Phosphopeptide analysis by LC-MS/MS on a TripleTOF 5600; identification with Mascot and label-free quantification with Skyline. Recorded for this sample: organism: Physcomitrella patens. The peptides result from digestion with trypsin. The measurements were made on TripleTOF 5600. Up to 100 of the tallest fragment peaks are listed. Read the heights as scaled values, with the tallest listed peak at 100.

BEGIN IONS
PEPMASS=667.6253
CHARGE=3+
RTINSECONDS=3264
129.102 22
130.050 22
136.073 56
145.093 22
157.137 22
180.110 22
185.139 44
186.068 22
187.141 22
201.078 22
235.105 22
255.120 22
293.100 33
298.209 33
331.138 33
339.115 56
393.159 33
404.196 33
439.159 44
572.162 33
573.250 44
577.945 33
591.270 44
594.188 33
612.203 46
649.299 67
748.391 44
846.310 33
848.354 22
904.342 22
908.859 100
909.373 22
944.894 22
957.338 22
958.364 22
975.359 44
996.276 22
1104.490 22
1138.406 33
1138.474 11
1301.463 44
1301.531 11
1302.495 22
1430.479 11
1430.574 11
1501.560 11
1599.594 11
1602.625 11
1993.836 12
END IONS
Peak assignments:
y3: 612.20
y6: 975.36
y7: 1138.41
y8: 1301.46
y10: 1501.56
y11: 1602.63
y13²⁺: 908.86
b3: 298.21
y1-H2O: 129.10
y6-H2O: 957.34
imm(Y): 136.07
Peptide call: IALTTAEYYAYEC[Glutathione]GK - 90%
Formula: C87H129N19O31S2
Calculated mass: 1999.8543 Da
Precursor error: -0.1 ppm
Share of listed intensity explained: 29%
Backbone bonds with an ion: 8 of 14
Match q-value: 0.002
Order taken from the database: I1-A2, A6-E7, A10-E12, C13-K15